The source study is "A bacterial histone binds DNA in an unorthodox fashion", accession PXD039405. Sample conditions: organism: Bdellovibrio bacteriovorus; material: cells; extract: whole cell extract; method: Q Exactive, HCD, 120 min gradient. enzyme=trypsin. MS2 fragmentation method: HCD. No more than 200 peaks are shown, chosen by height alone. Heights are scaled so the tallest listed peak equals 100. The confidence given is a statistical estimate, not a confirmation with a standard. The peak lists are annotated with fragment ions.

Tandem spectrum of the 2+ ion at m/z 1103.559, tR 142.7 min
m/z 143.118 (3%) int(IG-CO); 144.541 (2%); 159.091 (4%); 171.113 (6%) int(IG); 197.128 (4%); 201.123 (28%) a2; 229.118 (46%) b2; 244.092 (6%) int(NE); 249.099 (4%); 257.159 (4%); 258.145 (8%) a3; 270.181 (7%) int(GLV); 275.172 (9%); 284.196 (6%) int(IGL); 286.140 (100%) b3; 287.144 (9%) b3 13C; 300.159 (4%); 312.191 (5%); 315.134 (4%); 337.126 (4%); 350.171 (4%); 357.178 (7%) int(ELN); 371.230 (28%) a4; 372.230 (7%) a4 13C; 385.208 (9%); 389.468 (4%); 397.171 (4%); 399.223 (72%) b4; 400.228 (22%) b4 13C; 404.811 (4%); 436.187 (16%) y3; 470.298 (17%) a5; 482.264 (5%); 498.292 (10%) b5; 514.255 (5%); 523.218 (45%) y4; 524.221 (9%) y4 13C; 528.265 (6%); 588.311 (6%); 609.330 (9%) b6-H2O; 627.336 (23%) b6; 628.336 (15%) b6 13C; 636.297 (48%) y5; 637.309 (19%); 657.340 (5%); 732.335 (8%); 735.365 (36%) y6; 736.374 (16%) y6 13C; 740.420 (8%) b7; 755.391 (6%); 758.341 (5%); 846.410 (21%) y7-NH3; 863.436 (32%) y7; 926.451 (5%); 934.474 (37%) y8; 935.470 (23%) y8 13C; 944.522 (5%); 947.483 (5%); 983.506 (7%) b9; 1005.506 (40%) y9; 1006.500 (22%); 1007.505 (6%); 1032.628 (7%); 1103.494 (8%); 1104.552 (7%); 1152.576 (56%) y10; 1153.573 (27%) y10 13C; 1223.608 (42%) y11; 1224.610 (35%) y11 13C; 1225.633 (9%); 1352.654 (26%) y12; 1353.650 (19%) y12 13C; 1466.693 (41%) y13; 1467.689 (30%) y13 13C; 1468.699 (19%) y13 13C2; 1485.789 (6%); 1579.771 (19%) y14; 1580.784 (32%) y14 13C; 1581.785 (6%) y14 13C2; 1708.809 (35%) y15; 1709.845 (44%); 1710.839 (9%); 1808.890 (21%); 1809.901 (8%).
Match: DIGLVELNEAFAAQVLSC(+57.02)Q(+0.98)K, high
Chemical formula: C96H156N24O33S; Theoretical neutral mass: 2205.0987 Da; Share of listed intensity explained: 79%; Cleavages seen: 16 of 19; Taxon: Bdellovibrio bacteriovorus; Residues whose order the peaks leave open: D1-I2, C18-K20